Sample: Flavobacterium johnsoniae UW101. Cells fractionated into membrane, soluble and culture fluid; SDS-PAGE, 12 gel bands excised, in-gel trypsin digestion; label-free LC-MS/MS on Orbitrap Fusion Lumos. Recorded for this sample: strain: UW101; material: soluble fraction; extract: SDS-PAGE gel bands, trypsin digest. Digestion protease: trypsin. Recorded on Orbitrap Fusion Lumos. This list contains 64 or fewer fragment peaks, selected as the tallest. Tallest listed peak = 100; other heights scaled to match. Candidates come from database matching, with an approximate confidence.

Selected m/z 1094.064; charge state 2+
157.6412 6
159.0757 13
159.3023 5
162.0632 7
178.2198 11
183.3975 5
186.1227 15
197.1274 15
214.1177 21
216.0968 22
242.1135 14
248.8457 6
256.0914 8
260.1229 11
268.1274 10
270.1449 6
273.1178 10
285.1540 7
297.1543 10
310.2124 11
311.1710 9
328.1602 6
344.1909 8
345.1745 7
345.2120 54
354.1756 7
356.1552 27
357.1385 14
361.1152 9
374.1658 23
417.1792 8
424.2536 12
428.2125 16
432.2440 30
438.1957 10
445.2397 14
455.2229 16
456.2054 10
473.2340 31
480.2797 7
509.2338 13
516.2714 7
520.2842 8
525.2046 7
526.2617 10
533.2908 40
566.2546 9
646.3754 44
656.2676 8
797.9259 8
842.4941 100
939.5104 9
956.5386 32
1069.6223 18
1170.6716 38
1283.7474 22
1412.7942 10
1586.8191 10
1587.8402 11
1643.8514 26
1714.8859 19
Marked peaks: y_3+ +PTK (345.2120), y_4+ +S (432.2440), y_5+ +T (533.2908), y_6+ +I (646.3754), y_8+ +PV (842.4941), y_9+ +N (956.5386), y_10+ +L (1069.6223), y_11+ +T (1170.6716), y_12+ +L (1283.7474), y_13+ +E (1412.7942), y_15+ +GC(pam) (1643.8514), y_16+ +A (1714.8859), b_2+ +TG (159.0757), b_3+ +T (260.1229), b_4+ +N (374.1658), b_5+ +V (473.2340), y_9-NH3+ (939.5104), b_3-H2O+ (242.1135), b_4-H2O+ (356.1552), b_4-NH3+ (357.1385), b_5-H2O+ (455.2229), b_5-NH3+ (456.2054), b_6-H2O+ (526.2617), a_5+ (445.2397), NV-CO internal (186.1227), PV internal (197.1274), NV internal (214.1177), TN internal (216.0968), GTN internal (273.1178), NVA internal (285.1540), PVI internal (310.2124), NPV internal (311.1710), GC(pam)E internal (361.1152), C(pam)EL internal (417.1792), LNPV internal (424.2536)
Potential peptides:
#1 TGTNVAGC(pam)ELTLNPVITSPTK (0.75)